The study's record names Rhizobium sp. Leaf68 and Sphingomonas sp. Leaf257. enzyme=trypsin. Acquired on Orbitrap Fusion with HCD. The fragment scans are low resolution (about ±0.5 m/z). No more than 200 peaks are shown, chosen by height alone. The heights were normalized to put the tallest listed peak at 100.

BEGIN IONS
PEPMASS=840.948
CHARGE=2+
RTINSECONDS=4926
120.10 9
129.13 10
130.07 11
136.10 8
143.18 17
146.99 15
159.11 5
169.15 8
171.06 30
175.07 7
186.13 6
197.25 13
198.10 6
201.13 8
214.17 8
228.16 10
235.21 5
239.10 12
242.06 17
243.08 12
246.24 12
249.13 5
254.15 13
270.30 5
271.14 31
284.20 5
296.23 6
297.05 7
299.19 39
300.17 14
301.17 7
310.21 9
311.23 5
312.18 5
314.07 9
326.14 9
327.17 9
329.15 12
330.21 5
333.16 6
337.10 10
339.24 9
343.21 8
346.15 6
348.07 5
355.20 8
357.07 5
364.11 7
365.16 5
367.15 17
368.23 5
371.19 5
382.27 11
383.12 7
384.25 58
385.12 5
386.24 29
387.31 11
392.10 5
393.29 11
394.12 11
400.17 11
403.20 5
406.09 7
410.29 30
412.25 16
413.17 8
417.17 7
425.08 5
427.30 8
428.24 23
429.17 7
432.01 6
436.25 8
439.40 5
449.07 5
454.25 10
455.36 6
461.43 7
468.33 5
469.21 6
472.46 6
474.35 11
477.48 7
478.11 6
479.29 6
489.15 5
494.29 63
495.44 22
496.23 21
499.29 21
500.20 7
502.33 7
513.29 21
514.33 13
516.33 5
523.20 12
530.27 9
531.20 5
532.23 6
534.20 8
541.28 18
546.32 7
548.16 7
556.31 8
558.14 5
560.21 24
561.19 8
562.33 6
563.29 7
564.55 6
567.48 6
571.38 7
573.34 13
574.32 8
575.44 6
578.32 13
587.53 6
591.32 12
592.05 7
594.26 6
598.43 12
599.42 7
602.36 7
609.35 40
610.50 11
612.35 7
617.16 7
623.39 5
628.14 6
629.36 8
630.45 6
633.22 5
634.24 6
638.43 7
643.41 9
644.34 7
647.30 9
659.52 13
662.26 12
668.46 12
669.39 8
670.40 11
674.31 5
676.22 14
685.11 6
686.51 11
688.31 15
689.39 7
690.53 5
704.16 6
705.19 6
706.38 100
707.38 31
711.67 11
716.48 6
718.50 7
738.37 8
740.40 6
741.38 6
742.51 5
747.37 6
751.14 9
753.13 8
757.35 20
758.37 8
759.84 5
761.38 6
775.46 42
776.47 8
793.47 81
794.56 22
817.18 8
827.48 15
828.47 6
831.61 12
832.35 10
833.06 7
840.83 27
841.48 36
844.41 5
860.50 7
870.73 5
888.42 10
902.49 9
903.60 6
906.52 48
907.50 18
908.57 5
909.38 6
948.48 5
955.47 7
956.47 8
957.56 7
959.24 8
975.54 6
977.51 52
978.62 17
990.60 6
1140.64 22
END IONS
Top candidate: LGAGLEYAISPN(deam)TFVK - 98%
Mods: deamidation on N12
Bonds covered: 14 of 15
Order not fixed by the main ion series: L1-G2
Matched peaks:
120.10 immonium F
129.13 y1-18
130.07 y1-17
136.10 immonium Y
143.18 a2
146.99 y1
171.06 b2
214.17 a3
228.16 y2-18
242.06 b3
246.24 y2
299.19 b4
384.25 a5
393.29 y3
412.25 b5
494.29 y4
495.44 y4+i
513.29 a6
541.28 b6
591.32 y5-18
609.35 y5
610.50 y5+i
706.38 y6
707.38 y6+i
775.46 b8
776.47 b8+i
793.47 y7
794.56 y7+i
888.42 b9
906.52 y8
907.50 y8+i
975.54 b10
977.51 y9
978.62 y9+i
1140.64 y10